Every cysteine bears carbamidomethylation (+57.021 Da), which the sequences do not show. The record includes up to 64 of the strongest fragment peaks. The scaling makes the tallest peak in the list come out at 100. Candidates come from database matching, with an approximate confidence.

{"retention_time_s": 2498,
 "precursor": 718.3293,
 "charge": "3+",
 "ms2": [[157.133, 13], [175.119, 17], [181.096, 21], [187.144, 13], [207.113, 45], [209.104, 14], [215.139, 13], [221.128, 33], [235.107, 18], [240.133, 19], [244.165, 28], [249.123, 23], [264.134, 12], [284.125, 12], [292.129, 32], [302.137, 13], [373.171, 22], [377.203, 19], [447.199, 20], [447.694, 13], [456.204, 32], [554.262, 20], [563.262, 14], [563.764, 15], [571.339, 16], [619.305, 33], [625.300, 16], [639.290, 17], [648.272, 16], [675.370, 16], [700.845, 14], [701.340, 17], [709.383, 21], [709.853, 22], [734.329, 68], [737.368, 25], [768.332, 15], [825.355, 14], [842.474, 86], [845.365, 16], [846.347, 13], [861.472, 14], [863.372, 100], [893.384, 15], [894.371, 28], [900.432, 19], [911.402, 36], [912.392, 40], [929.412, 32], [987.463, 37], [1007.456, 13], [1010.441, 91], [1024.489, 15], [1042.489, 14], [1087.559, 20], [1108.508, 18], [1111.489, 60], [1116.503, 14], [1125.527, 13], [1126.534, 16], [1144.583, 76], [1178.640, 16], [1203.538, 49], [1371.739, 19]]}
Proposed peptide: QYLHNEGSLTFEDNQTEK
Probability: 0.90
Not ruled out: n/a
PTMs: none | Formula: C92H137N25O35 | Bonds covered: 8 of 17 | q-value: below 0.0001 | Order not fixed by the main ion series: Q1-Y2, L3-S8, N14-Q15, T16-K18
Annotation: y3 377.203, y5 619.305, y6 734.329, y7 863.372, y8 1010.441, y9 1111.489, b2 292.129, b8 929.412, b9 1042.489, y7-H2O 845.365, y7-NH3 846.347, b5-NH3 639.290, b6-NH3 768.332, b7-NH3 825.355, b8-H2O 911.402, b8-H2O(2+) 456.204, b9-H2O 1024.489, b10-H2O 1125.527, b10-NH3(2+) 563.764, a2 264.134, internal-LT-CO 187.144, internal-LT 215.139, internal-TF-CO 221.128, internal-TF 249.123, b10-H2O+i 1126.534

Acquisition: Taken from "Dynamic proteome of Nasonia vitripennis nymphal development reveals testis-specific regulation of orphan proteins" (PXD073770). Origin (species): Nasonia vitripennis. Enzyme used for proteolysis: trypsin. Instrument for these spectra: Q Exactive HF.